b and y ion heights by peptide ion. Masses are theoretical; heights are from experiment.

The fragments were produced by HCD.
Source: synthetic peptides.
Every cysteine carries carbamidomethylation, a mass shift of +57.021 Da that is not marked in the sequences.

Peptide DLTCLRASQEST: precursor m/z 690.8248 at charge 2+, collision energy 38
120.066 85 = y1; 207.098 67 = y2; 229.118 100 = b2; 330.166 26 = b3; 490.197 8 = b4;
603.281 4 = b5; 759.382 38 = b6; 778.369 35 = y7; 830.419 12 = b7; 891.453 26 = y8;
917.451 27 = b8; 1045.510 44 = b9; 1051.484 55 = y9; 1152.531 55 = y10; 1174.552 40 = b10;
1261.584 5 = b11

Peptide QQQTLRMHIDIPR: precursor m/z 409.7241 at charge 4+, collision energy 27
175.119 10 = y1; 257.124 4 = b2; 272.172 38 = y2; 307.187 11 = y5²⁺; 346.527 2 = y8³⁺;
378.212 1 = b6²⁺; 384.222 14 = y9³⁺; 385.256 46 = y3; 417.905 54 = y10³⁺; 441.237 2 = y7²⁺;
455.575 17 = b11³⁺; 460.591 20 = y11³⁺; 500.283 100 = y4; 512.261 2 = b8²⁺; 519.287 8 = y8²⁺;
575.829 8 = y9²⁺; 613.367 22 = y5; 626.353 11 = y10²⁺; 690.382 4 = y11²⁺; 886.456 2 = b7

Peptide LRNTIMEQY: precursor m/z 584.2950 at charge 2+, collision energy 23
182.081 56 = y1; 270.192 3 = b2; 310.140 38 = y2; 429.729 23 = b7²⁺; 439.182 10 = y3;
493.758 30 = b8²⁺; 570.223 20 = y4; 598.367 82 = b5; 729.408 100 = b6; 858.450 93 = b7;
986.509 70 = b8

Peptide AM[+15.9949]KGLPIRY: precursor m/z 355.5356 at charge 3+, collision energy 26
174.091 1 = b3²⁺; 182.081 2 = y1; 202.602 1 = b4²⁺; 219.080 4 = b2; 259.144 3 = b5²⁺;
274.663 100 = y4²⁺; 307.670 2 = b6²⁺; 331.205 1 = y5²⁺; 338.182 12 = y2; 347.175 3 = b3;
404.196 11 = b4; 423.763 3 = y7²⁺; 442.263 1 = b8²⁺; 451.266 31 = y3; 497.281 5 = y8²⁺;
517.280 9 = b5; 548.319 72 = y4; 614.333 1 = b6; 661.403 1 = y5; 718.425 2 = y6;
846.520 1 = y7

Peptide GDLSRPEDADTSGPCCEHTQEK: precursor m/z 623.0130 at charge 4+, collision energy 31
147.113 26 = y1; 173.056 20 = b2; 276.155 15 = y2; 286.140 10 = b3; 396.831 13 = y9³⁺;
404.214 10 = y3; 415.838 8 = y10³⁺; 435.701 5 = b8²⁺; 471.220 11 = b9²⁺; 505.262 23 = y4;
529.273 20 = b5; 546.216 10 = y8²⁺; 579.257 10 = b11²⁺; 594.742 84 = y9²⁺; 623.253 100 = y10²⁺;
642.321 19 = y5; 654.260 5 = y17³⁺; 666.769 82 = y11²⁺; 706.293 6 = y18³⁺; 717.293 39 = y12²⁺;
735.304 57 = y19³⁺; 755.368 13 = b7; 772.999 40 = y20³⁺; 774.806 25 = y13²⁺; 870.395 33 = b8;
931.394 20 = y7; 941.432 12 = b9; 1056.459 24 = b10; 1091.424 17 = y8; 1188.477 11 = y9;
1245.499 10 = y10

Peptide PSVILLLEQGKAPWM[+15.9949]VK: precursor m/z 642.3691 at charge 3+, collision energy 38
147.113 44 = y1; 185.092 100 = b2; 246.181 21 = y2; 284.160 65 = b3; 393.217 18 = y3;
397.245 45 = b4; 510.329 26 = b5; 579.296 4 = y4; 595.305 11 = y10²⁺; 623.413 13 = b6;
651.847 12 = y11²⁺; 676.349 90 = y5; 708.389 10 = y12²⁺; 747.386 40 = y6; 764.931 6 = y13²⁺;
875.481 12 = y7; 932.502 35 = y8; 1060.561 6 = y9; 1189.603 12 = y10; 1302.688 10 = y11

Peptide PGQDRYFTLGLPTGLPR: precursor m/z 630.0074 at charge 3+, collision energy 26
155.081 1 = b2; 175.119 1 = y1; 272.166 2 = y5²⁺; 272.172 2 = y2; 283.140 1 = b3;
320.692 60 = y6²⁺; 359.169 1 = b6²⁺; 377.235 3 = y7²⁺; 385.256 1 = y3; 398.167 1 = b4;
432.704 3 = b7²⁺; 442.277 7 = y4; 462.287 1 = y9²⁺; 483.227 10 = b8²⁺; 539.769 8 = b9²⁺;
543.325 9 = y5; 568.280 42 = b10²⁺; 624.822 16 = b11²⁺; 640.378 100 = y6; 673.349 2 = b12²⁺;
717.331 1 = b6; 723.872 1 = b13²⁺; 745.928 1 = y13²⁺; 752.383 1 = b14²⁺; 753.462 4 = y7;
803.441 1 = y14²⁺; 810.483 16 = y8; 864.400 3 = b7; 867.470 2 = y15²⁺; 895.981 3 = y16²⁺;
923.567 3 = y9; 965.448 3 = b8; 1024.615 1 = y10; 1078.532 2 = b9; 1135.553 15 = b10;
1248.637 15 = b11

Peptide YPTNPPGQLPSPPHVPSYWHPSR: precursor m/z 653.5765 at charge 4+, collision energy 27
175.119 9 = y1; 248.635 4 = y4²⁺; 261.123 9 = b2; 359.204 26 = y3; 362.171 3 = b3;
422.544 3 = y10³⁺; 476.214 15 = b4; 487.246 69 = y12³⁺; 496.263 8 = y4; 515.249 14 = y8²⁺;
516.257 12 = y13³⁺; 548.607 43 = y14³⁺; 573.267 7 = b5; 586.302 4 = y15³⁺; 633.312 11 = y10²⁺;
647.995 9 = y17³⁺; 680.346 7 = y18³⁺; 681.839 19 = y11²⁺; 682.342 20 = y5; 712.697 32 = y19³⁺;
727.341 18 = b7; 730.365 100 = y12²⁺; 742.370 8 = b14²⁺; 751.701 6 = b20³⁺; 773.881 20 = y13²⁺;
822.408 90 = y14²⁺; 845.405 9 = y6; 855.400 56 = b8; 878.950 6 = y15²⁺; 965.478 7 = b18²⁺;
968.484 29 = b9; 971.490 4 = y17²⁺; 1020.016 3 = y18²⁺; 1029.490 40 = y8; 1152.568 7 = b11;
1362.670 4 = y11